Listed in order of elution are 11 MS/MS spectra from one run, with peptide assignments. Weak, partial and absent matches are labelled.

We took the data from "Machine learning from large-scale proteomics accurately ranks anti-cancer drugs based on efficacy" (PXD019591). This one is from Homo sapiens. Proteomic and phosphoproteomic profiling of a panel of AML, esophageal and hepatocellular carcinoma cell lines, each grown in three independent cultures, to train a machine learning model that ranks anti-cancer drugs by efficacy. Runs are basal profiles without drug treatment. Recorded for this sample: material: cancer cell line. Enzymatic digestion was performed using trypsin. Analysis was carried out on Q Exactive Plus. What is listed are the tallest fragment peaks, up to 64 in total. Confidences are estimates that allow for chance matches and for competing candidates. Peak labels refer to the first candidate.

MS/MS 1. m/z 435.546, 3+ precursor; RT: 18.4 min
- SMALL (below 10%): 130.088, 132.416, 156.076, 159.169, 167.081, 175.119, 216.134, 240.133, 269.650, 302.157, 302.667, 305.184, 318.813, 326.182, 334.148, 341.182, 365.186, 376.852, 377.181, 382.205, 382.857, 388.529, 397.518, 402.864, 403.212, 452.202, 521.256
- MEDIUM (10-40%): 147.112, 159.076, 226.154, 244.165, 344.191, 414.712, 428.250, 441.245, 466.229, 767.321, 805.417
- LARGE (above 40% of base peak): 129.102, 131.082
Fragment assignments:
y1 +K: 147.11
y7: 767.32
b2 +SK: 216.13
b3 +Q: 344.19
b4 +P: 441.25
b5^2 +P: 269.65
y1-H2O: 129.10
y1-NH3: 130.09
b3-H2O: 326.18
Top candidate: SKQPPPASS(+79.97)PTK
How sure: 0.65
Close rivals: SKQPPPAS(+79.97)SPTK (0.20)

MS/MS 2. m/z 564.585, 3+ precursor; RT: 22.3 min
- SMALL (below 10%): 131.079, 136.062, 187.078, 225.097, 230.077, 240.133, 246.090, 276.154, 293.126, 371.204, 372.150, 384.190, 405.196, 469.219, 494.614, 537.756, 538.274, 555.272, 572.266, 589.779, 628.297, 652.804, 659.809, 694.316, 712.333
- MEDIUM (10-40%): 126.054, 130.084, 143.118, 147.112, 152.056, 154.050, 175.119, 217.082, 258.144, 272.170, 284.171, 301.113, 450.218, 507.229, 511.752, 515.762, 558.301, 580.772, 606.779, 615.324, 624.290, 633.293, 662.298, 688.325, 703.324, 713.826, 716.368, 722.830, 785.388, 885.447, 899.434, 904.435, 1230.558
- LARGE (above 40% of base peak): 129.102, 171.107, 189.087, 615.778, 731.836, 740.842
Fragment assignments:
y1 +K: 147.11
y2 +H: 284.17
y3 +S: 371.20
y5 +QE: 628.30
y8 +GSI: 885.45
y9^2 +H: 511.75
y10^2 +S: 555.27
b3 +LGS: 258.14
y1-H2O: 129.10
y1-NH3: 130.08
y11-H3PO4^2: 589.78
y12-H3PO4^2: 633.29
y14-H3PO4^2: 712.33
y15-H3PO4^2: 740.84
b3-H2O: 240.13
b7-H3PO4: 572.27
a2: 143.12
Top candidate: LGSASS(+79.97)SHGSIQESHK
How sure: 0.80
Close rivals: LGSASSS(+79.97)HGSIQESHK (0.10); LGSAS(+79.97)SSHGSIQESHK (0.05)

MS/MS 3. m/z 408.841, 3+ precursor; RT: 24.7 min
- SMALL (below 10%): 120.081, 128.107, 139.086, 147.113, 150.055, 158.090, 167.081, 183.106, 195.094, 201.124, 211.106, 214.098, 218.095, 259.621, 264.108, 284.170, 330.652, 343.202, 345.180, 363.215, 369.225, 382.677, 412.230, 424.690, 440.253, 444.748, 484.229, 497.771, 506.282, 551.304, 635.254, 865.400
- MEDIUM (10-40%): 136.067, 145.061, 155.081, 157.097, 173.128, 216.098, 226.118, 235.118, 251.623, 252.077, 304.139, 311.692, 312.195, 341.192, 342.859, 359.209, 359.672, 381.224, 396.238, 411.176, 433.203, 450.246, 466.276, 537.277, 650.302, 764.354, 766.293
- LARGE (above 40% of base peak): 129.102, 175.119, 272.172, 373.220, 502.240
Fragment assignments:
y1 +K: 147.11
y2 +H: 284.17
y3 +P: 381.22
y5 +SS(+79.97): 635.25
y6 +M: 766.29
b2 +SG: 145.06
b4 +VT: 345.18
y1-H2O: 129.10
y3-H2O: 363.22
y4-H3PO4: 450.25
y5-H3PO4: 537.28
b3-H2O: 226.12
Top candidate: SGVTNMSS(+79.97)PHK
How sure: 0.95

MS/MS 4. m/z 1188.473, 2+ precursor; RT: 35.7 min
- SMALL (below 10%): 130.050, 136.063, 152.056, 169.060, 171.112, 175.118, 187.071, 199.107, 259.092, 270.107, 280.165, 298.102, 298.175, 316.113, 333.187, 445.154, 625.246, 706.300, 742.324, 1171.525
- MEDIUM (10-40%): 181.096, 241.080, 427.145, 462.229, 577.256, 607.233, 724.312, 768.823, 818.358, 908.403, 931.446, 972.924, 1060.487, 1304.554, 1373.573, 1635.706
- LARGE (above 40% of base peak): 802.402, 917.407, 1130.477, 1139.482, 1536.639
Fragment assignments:
y1 +R: 175.12
y3 +SA: 333.19
y4 +E: 462.23
y5 +D: 577.26
y7 +PK: 802.40
y8 +E: 931.45
y9 +E: 1060.49
y11 +DE: 1304.55
b2 +EG: 187.07
b3 +E: 316.11
b4 +E: 445.15
b7 +PTV: 742.32
y10-H2O: 1171.53
y12-H3PO4: 1373.57
y13-H3PO4: 1536.64
y13-H3PO4^2: 768.82
y14-H3PO4: 1635.71
y14-H3PO4^2: 818.36
y16-H3PO4^2: 917.41
b2-H2O: 169.06
b3-H2O: 298.10
b4-H2O: 427.15
b6-H2O: 625.25
b7-H2O: 724.31
precursor-H3PO4^2: 1139.48
int(PT-CO): 171.11
int(PT-H2O): 181.10
int(PT): 199.11
int(EE-H2O): 241.08
int(EE): 259.09
int(PTV-H2O): 280.17
int(PTV): 298.18
Top candidate: EGEEPTVYS(+79.97)DEEEPKDESAR
How sure: 0.99

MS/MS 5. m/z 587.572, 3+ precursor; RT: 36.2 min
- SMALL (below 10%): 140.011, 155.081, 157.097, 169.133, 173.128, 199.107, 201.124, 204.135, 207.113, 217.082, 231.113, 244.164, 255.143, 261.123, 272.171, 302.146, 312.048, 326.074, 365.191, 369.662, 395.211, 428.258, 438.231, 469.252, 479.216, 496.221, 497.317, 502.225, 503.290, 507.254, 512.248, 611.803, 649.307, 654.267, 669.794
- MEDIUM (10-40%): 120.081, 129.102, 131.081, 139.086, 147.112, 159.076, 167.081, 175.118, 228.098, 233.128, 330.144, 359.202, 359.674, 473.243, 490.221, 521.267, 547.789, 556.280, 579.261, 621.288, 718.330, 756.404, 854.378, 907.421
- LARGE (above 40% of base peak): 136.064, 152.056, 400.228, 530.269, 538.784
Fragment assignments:
y1 +R: 175.12
y3 +PQ: 400.23
y5 +SS(+79.97): 654.27
y7 +SL: 854.38
y8^2 +H: 496.22
y11^2 +YPS: 669.79
y12^2 +P: 718.33
y12^3: 479.22
b2 +SA: 159.08
b3 +S(+79.97): 326.07
y4-H3PO4: 469.25
y5-H3PO4: 556.28
y7-H3PO4: 756.40
y10-H2O^2: 579.26
b3-H3PO4: 228.10
a2: 131.08
Top candidate: SAS(+79.97)PYPSHSLSS(+79.97)PQR
How sure: 0.80
Close rivals: SAS(+79.97)PYPSHSLS(+79.97)SPQR (0.10); SASPYPS(+79.97)HSLSS(+79.97)PQR (0.05)

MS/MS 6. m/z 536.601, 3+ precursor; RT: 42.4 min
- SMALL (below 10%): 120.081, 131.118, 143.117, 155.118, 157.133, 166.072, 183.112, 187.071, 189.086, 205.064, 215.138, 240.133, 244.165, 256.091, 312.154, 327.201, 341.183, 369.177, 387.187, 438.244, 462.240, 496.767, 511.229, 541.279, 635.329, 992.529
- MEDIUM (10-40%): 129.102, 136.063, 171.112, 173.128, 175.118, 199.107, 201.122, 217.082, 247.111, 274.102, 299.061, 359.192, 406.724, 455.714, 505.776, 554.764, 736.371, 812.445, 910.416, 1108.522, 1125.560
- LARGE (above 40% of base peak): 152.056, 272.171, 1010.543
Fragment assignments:
y1 +R: 175.12
y2 +P: 272.17
y7: 910.42
y7^2: 455.71
y9 +PT: 1108.52
y9^2: 554.76
b2 +IS: 201.12
b4 +EG: 387.19
y7-H3PO4: 812.45
y7-H3PO4^2: 406.72
y9-H3PO4: 1010.54
y9-H3PO4^2: 505.78
b2-H2O: 183.11
b3-H2O: 312.15
b4-H2O: 369.18
a2: 173.13
a4: 359.19
int(GL-CO): 143.12
int(GL): 171.11
int(EG): 187.07
int(SE-CO): 189.09
int(PT): 199.11
int(SE): 217.08
int(SEG-H2O): 256.09
int(SEG): 274.10
int(PTK): 327.20
Top candidate: ISEGLPTPTKMT(+79.97)PR
How sure: 0.75
Close rivals: ISEGLPTPT(+79.97)KMTPR (0.10)

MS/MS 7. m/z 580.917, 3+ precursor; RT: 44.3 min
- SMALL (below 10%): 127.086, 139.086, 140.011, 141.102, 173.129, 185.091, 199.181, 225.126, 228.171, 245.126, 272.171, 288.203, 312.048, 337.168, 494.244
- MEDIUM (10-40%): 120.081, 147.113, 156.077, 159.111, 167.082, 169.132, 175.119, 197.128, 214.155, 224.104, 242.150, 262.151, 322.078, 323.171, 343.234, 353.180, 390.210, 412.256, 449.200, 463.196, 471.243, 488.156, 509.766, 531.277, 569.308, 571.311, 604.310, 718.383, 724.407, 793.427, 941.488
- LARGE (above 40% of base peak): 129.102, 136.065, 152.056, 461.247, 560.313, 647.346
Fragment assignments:
y1 +R: 175.12
y2 +S: 262.15
y3 +Q: 390.21
y4 +A: 461.25
y5 +V: 560.31
y6 +S: 647.35
y7 +A: 718.38
b3 +GPS(+79.97): 322.08
y2-NH3: 245.13
y10-H3PO4: 941.49
y10-H3PO4^2: 471.24
y12-H3PO4^2: 569.31
b3-H3PO4: 224.10
b5-H2O: 488.16
b7-H3PO4: 604.31
a2: 127.09
int(PS-H2O): 167.08
int(PV-CO): 169.13
int(PS): 185.09
int(PV): 197.13
Top candidate: GPS(+79.97)PSPVGS(+79.97)PASVAQSR
How sure: 0.85
Close rivals: GPSPS(+79.97)PVGS(+79.97)PASVAQSR (0.10)

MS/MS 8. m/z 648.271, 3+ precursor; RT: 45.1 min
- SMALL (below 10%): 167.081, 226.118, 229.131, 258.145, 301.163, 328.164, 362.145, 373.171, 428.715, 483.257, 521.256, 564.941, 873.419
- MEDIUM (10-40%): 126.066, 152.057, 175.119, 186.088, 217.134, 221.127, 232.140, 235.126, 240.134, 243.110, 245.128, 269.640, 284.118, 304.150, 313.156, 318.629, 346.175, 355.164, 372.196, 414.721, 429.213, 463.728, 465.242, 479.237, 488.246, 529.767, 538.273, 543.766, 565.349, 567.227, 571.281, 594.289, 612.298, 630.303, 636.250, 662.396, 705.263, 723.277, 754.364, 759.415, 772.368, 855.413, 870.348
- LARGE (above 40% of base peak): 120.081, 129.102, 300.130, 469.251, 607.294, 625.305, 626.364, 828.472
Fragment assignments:
y1 +R: 175.12
y2 +G: 232.14
y5 +PAS(+79.97): 567.23
y5^2: 284.12
b2 +EK: 258.15
b3 +D: 373.17
b5 +KE: 630.30
b8^2 +PFT: 488.25
y3-H3PO4: 301.16
y4-H3PO4: 372.20
y5-H3PO4: 469.25
y6-H3PO4: 636.25
y6-H3PO4^2: 318.63
y7-H3PO4: 723.28
y7-H3PO4^2: 362.15
y8-H3PO4: 870.35
b2-H2O: 240.13
b3-H2O: 355.16
b4-H2O: 483.26
b5-H2O: 612.30
b7-H2O^2: 428.72
b8-H2O^2: 479.24
int(PFT-H2O): 328.16
int(PFT): 346.18
F immonium: 120.08
Top candidate: EKDKEPFTFSS(+79.97)PAS(+79.97)GR
How sure: 0.98

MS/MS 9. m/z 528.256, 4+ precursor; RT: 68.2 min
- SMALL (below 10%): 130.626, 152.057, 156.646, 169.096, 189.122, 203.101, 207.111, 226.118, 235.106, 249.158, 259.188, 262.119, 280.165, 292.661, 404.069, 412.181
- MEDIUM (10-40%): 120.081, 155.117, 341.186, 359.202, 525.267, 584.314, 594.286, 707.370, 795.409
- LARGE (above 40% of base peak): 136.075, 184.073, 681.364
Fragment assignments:
y3 +PSR: 359.20
y5 +PQ: 584.31
y5^2: 292.66
y6 +P: 681.36
y6^2: 341.19
y7 +N: 795.41
b3-H3PO4: 280.17
b7-H3PO4: 594.29
b8-H3PO4: 707.37
int(PA): 169.10
int(SF-CO): 207.11
int(PQ): 226.12
int(SF): 235.11
int(FN): 262.12
int(PAGDA): 412.18
int(PAGDAL): 525.27
F immonium: 120.08
Y immonium: 136.08
Top candidate: S(+79.97)LPAGDALYLSFNPPQPSR
How sure: 0.85

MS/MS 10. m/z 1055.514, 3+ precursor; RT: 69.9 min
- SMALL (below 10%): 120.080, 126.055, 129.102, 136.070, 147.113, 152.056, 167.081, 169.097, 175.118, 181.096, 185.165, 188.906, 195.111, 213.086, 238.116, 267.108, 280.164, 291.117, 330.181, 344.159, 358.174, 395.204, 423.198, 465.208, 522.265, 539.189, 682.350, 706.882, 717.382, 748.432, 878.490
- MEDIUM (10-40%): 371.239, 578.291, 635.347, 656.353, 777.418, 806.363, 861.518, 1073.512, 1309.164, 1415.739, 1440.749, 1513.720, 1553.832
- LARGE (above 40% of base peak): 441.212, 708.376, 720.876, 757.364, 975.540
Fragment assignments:
y1 +R: 175.12
y3 +PV: 371.24
y9: 1073.51
b5: 522.27
b6 +L: 635.35
b7 +L: 748.43
b8 +L: 861.52
b12^2: 656.35
b13 +E: 1440.75
b13^2: 720.88
b14 +L: 1553.83
b14^2: 777.42
y8-H3PO4: 878.49
y9-H3PO4: 975.54
y13-H3PO4: 1513.72
y13-H3PO4^2: 757.36
a2: 185.17
int(PP): 195.11
int(DP): 213.09
int(HE): 267.11
int(PPY): 358.17
int(LGDH): 423.20
int(PTHE): 465.21
int(PPYT(+79.97)): 539.19
int(PTHEL): 578.29
Top candidate: VLGDHLLLDPTHELPPYT(+79.97)PPPMLS(+79.97)PVR
How sure: 0.70
Close rivals: VLGDHLLLDPTHELPPY(+79.97)TPPPMLS(+79.97)PVR (0.20)

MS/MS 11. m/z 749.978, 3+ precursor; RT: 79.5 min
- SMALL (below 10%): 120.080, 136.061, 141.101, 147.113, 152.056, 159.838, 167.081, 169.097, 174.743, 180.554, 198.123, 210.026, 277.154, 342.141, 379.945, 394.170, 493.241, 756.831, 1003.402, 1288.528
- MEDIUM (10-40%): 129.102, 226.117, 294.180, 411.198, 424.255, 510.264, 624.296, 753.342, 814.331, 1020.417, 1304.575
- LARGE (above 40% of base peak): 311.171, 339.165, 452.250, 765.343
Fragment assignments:
y1 +K: 147.11
y2 +F: 294.18
y5 +TND: 624.30
y6 +E: 753.34
b3 +(-17.03)-QNL: 339.17
b4 +L: 452.25
y1-H2O: 129.10
y2-NH3: 277.15
y14-H3PO4^2: 814.33
y17-NH3^2: 1003.40
a3: 311.17
a4: 424.26
int(AP-CO): 141.10
int(AP): 169.10
int(PQ-CO): 198.12
int(PQ): 226.12
int(APQN): 411.20
int(PQNAV): 510.26
F immonium: 120.08
Top candidate: (-17.03)-QNLLAPQNAVS(+79.97)S(+79.97)EETNDFK
How sure: 0.90